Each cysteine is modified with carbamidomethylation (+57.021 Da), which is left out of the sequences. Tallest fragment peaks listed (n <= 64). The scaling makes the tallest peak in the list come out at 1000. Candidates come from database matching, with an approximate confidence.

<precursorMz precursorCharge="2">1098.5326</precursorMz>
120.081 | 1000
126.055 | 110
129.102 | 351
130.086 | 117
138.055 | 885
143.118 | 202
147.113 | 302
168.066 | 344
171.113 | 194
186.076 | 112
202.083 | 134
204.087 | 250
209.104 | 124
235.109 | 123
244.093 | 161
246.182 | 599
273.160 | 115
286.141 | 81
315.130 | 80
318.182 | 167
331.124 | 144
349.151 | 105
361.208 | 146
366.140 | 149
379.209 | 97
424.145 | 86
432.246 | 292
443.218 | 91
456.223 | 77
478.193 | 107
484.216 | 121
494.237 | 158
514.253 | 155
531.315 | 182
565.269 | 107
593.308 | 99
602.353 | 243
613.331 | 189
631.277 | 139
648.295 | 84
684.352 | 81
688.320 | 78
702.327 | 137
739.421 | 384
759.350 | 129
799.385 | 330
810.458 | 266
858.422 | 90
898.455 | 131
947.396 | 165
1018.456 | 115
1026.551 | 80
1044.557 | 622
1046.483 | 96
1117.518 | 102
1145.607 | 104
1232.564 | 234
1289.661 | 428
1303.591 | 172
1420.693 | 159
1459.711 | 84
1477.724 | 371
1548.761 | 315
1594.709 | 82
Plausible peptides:
1) GLFSNEAGMGSTPHAHAVADVK [secure]
PTMs: none
Theoretical neutral mass: 2195.0430 Da
Error: +3.5 ppm
Matched intensity: 60%
Bond coverage: 14 of 21
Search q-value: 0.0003
Protein: Amino acid carrier family protein (TDE_1259, Q73N96)
Residues: 287-308
Protein's organism: Treponema denticola
Neutral mass: 2195.051 Da
Interpreted peaks: imm. F 120.081; y10 1044.557; y2 246.182; y13 1289.661; y15 1477.724; y1-18 129.102; y16 1548.761; y1 147.113; y4 432.246; y6 602.353; a2 143.118; b2 171.113; y5 531.315; b3 318.182; b10-17 947.396; internal-NE 244.093; y14 1420.693; internal-PHAHA 514.253; y3 361.208; internal-SNE 331.124; b6-17 631.277; internal-SN 202.083; internal-HA 209.104; internal-FS 235.109; y1-17 130.086; internal-FSNE 478.193; internal-FSN 349.151; y11 1145.607; internal-AHAV 379.209; internal-PHAH 443.218; y15-18 1459.711; b6 648.295; b16 1594.709; internal-STP 286.141; y10-18 1026.551; internal-NEA 315.130

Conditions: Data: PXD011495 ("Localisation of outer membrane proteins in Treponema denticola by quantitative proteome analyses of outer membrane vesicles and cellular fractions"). The analysed material came from Treponema denticola ATCC 35405. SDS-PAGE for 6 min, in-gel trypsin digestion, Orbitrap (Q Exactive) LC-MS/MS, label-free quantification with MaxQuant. Peptides were produced with trypsin as the protease. Precursors were fragmented using HCD; instrument: Q Exactive.